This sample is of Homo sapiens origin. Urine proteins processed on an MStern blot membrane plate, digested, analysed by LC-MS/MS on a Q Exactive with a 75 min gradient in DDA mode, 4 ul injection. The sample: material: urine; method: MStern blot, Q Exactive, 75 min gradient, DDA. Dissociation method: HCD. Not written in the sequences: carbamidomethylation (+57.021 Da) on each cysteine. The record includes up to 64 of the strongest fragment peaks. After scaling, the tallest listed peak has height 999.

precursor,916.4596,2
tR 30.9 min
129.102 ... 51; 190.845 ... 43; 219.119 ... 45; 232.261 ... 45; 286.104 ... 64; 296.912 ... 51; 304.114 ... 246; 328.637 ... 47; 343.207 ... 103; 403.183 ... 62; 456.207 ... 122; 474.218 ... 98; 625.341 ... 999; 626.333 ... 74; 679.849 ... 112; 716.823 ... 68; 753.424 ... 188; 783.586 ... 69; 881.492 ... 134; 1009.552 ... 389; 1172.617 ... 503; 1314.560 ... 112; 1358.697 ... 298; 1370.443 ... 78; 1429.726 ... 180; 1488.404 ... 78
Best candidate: SSN[+0.9840]LAWYQQKPGQAPR
How sure: almost certain
Monoisotopic mass: 1830.9013 Da | Precursor mass error: +1.8 ppm | Matched intensity: 70% | Order taken from the database: S1-L4, Q9-K10, P11-Q13, A14-R16
Assigned peaks:
129.102 ... 51 <?>; 190.845 ... 43 <?>; 219.119 ... 45 <?>; 232.261 ... 45 <?>; 286.104 ... 64 <?>; 296.912 ... 51 <?>; 304.114 ... 246 <?>; 328.637 ... 47 <?>; 343.207 ... 103 <y3>; 403.183 ... 62 <b4>; 456.207 ... 122 <b5-H2O>; 474.218 ... 98 <b5>; 625.341 ... 999 <y6>; 626.333 ... 74 <?>; 679.849 ... 112 <y11²⁺>; 716.823 ... 68 <?>; 753.424 ... 188 <?>; 783.586 ... 69 <?>; 881.492 ... 134 <y8>; 1009.552 ... 389 <y9>; 1172.617 ... 503 <y10>; 1314.560 ... 112 <?>; 1358.697 ... 298 <y11>; 1370.443 ... 78 <?>; 1429.726 ... 180 <y12>; 1488.404 ... 78 <?>